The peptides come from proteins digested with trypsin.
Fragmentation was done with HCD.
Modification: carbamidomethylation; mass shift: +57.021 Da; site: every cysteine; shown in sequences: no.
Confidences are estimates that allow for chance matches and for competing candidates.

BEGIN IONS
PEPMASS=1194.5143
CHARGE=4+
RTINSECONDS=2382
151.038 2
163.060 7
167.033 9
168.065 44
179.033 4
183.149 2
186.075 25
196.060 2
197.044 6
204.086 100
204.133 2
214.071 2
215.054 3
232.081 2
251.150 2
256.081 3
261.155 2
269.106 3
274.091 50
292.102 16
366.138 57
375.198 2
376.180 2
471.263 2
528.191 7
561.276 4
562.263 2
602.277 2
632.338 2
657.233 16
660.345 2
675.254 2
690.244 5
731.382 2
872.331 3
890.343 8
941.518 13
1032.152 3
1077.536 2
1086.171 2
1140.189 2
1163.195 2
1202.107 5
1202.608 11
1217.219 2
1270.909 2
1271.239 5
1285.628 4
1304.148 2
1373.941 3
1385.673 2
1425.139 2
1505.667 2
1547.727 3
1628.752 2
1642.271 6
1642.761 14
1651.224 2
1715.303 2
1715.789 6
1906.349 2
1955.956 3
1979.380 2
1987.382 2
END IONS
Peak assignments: y2 = 204.133, y3 = 261.155, y4 = 375.198, y5 = 561.276, y6 = 660.345, y7 = 731.382, y9 = 941.518, y9(2+) = 471.263, b2 = 269.106, b5 = 675.254, b7 = 890.343, b7-18 = 872.331, HexNAc-2H2O = 168.065, HexNAc-H2O = 186.075, HexNAc = 204.086, NeuAc-H2O = 274.091, NeuAc = 292.102, HexHexNAc = 366.138, Hex2HexNAc = 528.191, HexHexNAcNeuAc = 657.233, Y4(3+) = 1270.909, Y1(2+) = 1642.271, Y4(3+) 13C = 1271.239, Y1(2+) 13C = 1642.761
Best match: MHYDQSQPPYYN[+1694.6027]VTAMNVPIAVWNGGK [90%]
Theoretical neutral mass: 4774.0348 Da; Precursor mass error: -1.4 ppm; Share of listed intensity explained: 76%; Cleavages seen: 10 of 26; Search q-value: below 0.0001; Neutral mass: 4774.028 Da; Residues the ladder does not order: M1-H2, Y3-Q5, S6-Q7, P8-V18, P19-I20, G26-K27